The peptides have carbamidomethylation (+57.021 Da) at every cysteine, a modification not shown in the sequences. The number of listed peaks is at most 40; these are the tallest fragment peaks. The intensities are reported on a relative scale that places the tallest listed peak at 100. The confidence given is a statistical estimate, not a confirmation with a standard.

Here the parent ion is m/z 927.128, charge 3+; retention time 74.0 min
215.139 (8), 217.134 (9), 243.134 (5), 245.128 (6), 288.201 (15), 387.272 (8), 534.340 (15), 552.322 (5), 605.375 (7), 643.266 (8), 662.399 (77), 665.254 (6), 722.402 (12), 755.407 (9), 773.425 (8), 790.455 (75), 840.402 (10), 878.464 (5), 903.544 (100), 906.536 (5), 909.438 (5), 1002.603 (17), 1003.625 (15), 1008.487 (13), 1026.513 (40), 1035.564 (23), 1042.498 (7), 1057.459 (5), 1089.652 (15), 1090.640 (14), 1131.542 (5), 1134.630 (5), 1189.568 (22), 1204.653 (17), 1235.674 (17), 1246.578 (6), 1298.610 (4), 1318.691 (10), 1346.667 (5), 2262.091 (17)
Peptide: KYLFGCASVYGTNNDSVIQGAFVIR
ID confidence: strong, 90%
Runners-up: none in contention
Formula: C125H191N33O37S | Calculated monoisotopic mass: 2778.3799 Da | Intensity explained: 71% | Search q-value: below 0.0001 | Source protein: Uncharacterized protein (SMACR_02671, A0A8S9A356) | Observed mass: 2778.362 Da | Order taken from the database: K1-F4, G5-A7, S8-V9, T12-N13, I24-R25
Fragment matches: 903.544 is y8; 662.399 is y6; 790.455 is y7; 1026.513 is b9; 1189.568 is b10; 1204.653 is y11; 1002.603 is y9; 534.340 is y4; 288.201 is y2; 1089.652 is y10; 1008.487 is b9-18; 1318.691 is y12; 840.402 is b7; 387.272 is y3; 773.425 is y7-17; 605.375 is y5; 1246.578 is b11; 552.322 is b4; 909.438 is b8-18

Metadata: The sample was taken from Sordaria macrospora. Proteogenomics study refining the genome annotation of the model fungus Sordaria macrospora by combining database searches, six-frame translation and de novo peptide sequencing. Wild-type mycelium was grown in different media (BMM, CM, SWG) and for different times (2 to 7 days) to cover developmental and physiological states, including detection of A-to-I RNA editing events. The sample: strain: R19027 (wild type); genotype: wild type; genome: PRJNA391581; material: mycelium; time: 7 days; medium: BMM liquid medium; method: trypsin digestion, pH 8. The digesting enzyme was trypsin.